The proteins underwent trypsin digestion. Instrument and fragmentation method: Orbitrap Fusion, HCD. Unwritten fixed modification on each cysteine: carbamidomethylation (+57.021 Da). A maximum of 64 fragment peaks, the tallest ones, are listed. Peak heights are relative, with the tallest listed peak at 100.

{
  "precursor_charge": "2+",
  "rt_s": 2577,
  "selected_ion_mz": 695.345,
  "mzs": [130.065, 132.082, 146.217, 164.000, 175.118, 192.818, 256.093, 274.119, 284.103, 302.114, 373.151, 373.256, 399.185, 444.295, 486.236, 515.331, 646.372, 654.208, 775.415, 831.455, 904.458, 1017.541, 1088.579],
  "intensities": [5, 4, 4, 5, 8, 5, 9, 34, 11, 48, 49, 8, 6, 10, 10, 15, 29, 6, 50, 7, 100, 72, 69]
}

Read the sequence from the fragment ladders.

The precursor appears at m/z 695.345 with charge 2+; its neutral mass is 1388.675 Da.

y fragments, read from the C-terminus, starting with one water and one proton (19.018):
y1 175.118: +156.100 = R
y3 373.256: +198.138 = a mass that would fit V + V
y4 444.295: +71.039 = A
y5 515.331: +71.036 = A
y6 646.372: +131.041 = M
y7 775.415: +129.043 = E
y8 904.458: +129.043 = E
y9 1017.541: +113.083 = L/I
y10 1088.579: +71.038 = A
Mass difference, last y ion to MH+: 301.10 = a gap that may be D + W (this step gives no order)

b series (read from the N-terminus; start 1.007, a proton):
b2 302.114: +301.107 = a gap that may be D + W (this step gives no order)
b3 373.151: +71.037 = A
b4 486.236: +113.085 = L/I

What the steps support is (301.107 Da)ALEEMAA(198.138 Da)R; they leave the rest open. Each L may be isoleucine.

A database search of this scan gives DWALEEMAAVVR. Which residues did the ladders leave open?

301.107 Da is DW, whose residues add up to 301.106.
198.138 Da is VV, whose residues add up to 198.137.
Whole peptide: calculated 1388.676 Da, measured 1388.675.

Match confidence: 99%
Ion assignments:
175.12: y1
373.26: y3
444.30: y4
515.33: y5
646.37: y6
775.42: y7
904.46: y8
1017.54: y9
1088.58: y10
302.11: b2
373.15: b3
486.24: b4
284.10: b2-H2O
274.12: a2